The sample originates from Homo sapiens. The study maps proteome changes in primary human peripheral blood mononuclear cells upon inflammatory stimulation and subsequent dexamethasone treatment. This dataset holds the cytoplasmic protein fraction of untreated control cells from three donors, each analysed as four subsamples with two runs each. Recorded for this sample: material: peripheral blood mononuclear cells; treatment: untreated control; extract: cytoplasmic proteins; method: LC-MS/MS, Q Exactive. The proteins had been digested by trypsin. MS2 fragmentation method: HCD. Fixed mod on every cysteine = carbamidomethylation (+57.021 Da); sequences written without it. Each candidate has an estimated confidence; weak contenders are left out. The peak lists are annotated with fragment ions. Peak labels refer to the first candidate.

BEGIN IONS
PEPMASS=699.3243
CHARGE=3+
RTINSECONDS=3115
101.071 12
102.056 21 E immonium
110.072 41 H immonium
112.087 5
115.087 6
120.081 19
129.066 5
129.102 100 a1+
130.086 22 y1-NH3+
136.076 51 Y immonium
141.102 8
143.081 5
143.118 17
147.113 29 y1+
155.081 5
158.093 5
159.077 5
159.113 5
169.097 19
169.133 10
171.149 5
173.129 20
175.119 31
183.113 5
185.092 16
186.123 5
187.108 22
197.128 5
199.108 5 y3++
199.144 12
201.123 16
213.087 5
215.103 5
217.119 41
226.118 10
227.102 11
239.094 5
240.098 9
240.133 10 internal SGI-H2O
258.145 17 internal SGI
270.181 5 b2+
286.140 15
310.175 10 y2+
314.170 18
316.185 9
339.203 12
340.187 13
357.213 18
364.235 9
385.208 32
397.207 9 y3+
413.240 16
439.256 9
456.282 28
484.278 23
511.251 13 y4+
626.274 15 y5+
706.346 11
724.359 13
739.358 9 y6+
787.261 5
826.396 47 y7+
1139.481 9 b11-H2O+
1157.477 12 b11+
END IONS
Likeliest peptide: [Carbamyl]-IIHGSESMDSGISLDNSYK
Probability correct: 0.99
Modified residues: carbamylation on the N-terminus | Formula: C87H138N24O34S | Monoisotopic mass: 2094.9528 Da | Precursor mass error: -0.8 ppm | Protein: Caspase-3 (CASP3, P42574) | Location: 20-38 | Organism: Homo sapiens